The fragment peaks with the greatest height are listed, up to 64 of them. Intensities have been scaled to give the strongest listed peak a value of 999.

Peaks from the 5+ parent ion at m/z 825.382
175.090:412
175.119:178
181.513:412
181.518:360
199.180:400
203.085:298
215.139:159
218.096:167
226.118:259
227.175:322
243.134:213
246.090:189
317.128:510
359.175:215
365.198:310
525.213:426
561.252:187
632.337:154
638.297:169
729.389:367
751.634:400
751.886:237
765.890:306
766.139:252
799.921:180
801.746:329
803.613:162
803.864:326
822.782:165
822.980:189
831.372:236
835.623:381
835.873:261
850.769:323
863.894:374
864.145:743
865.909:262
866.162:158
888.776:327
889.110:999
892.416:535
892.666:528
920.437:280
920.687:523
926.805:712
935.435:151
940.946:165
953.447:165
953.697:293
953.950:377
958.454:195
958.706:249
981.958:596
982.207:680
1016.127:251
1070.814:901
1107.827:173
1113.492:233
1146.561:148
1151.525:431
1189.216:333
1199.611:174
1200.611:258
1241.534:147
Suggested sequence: AMNMLLLEYDEDEEHFVSEYEKAHPLEMPSALADR
P(correct): 60%
Precursor neutral mass: 4121.874 Da
Assignments:
- a2, 175.090
- y1, 175.119
- b2, 203.085
- b3, 317.128
- y7 2+, 365.198
- b5, 561.252
- y6, 632.337
- y7, 729.389
- y11, 1199.611

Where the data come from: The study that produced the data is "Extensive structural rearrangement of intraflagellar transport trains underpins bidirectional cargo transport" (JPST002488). Species sampled: Chlamydomonas reinhardtii. Experimental condition: strain: CC-4422 (dhc1b-3, mt+); genotype: dhc1b-3 temperature-sensitive dynein-2 heavy chain mutant; material: cilia; treatment: 34 °C for 10 hours, in situ DSSO cross-linking; medium: Tris-acetate-phosphate (TAP); extract: DSSO cross-linked peptides, size exclusion chromatography fraction; fraction: SEC B2. Proteins were cut into peptides with trypsin. Spectra were acquired on Orbitrap Eclipse.